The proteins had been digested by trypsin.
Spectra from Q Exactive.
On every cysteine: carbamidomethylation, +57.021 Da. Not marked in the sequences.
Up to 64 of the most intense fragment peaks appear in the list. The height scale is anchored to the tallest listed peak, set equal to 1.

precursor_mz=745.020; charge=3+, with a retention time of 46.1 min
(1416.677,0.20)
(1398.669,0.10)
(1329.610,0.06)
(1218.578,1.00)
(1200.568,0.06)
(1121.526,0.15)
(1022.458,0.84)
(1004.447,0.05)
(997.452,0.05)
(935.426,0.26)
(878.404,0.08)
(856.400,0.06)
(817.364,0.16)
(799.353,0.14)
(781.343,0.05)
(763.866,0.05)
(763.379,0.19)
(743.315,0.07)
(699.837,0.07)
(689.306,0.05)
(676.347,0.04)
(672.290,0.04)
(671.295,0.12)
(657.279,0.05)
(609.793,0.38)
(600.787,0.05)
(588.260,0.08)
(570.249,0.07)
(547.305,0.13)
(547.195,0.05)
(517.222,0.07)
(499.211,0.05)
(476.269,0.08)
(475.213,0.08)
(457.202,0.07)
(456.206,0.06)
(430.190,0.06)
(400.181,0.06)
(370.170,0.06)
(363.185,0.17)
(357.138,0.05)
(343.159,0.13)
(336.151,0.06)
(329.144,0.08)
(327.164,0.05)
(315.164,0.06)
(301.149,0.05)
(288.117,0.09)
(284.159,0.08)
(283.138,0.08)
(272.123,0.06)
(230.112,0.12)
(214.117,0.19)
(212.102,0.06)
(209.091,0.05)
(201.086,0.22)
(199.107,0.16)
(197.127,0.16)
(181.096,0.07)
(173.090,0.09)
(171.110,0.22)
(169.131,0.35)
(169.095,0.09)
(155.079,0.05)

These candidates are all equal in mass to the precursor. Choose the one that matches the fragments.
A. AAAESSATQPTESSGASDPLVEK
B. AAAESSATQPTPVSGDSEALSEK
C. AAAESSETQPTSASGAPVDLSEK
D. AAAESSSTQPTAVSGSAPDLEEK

It is B, AAAESSATQPTPVSGDSEALSEK. Number of matched b and y ions: 10 for A, 19 for B, 6 for C and 4 for D.

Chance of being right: 99%
Peak annotations: y3 at 363.185, y4 at 476.269, y5 at 547.305, y6 at 676.347, y7 at 763.379, y8 at 878.404, y9 at 935.426, y10 at 1022.458, y11 at 1121.526, y12 at 1218.578, y12^2 at 609.793, y14 at 1416.677, b3 at 214.117, b4 at 343.159, b5 at 430.190, b6 at 517.222, b7 at 588.260, b8 at 689.306, b9 at 817.364, y3-18^2 at 173.090, y10-18 at 1004.447, y12-18 at 1200.568, y12-18^2 at 600.787, y14-18 at 1398.669, y14-18^2 at 699.837, y15-18^2 at 763.866, b6-18 at 499.211, b7-18 at 570.249, b8-18 at 671.295, b9-18 at 799.353, b11-18 at 997.452, a4 at 315.164, int. PV-28 at 169.131, int. PT-28 at 171.110, int. PT-18 at 181.096, int. PV at 197.127, int. PT at 199.107, int. AE at 201.086, int. TQ-18 at 212.102, int. TQ at 230.112, int. AAE at 272.123, int. ATQ-18 at 283.138, int. PVS at 284.159, int. AES at 288.117, int. ATQ at 301.149, int. TQP at 327.164, int. PVSGD at 456.206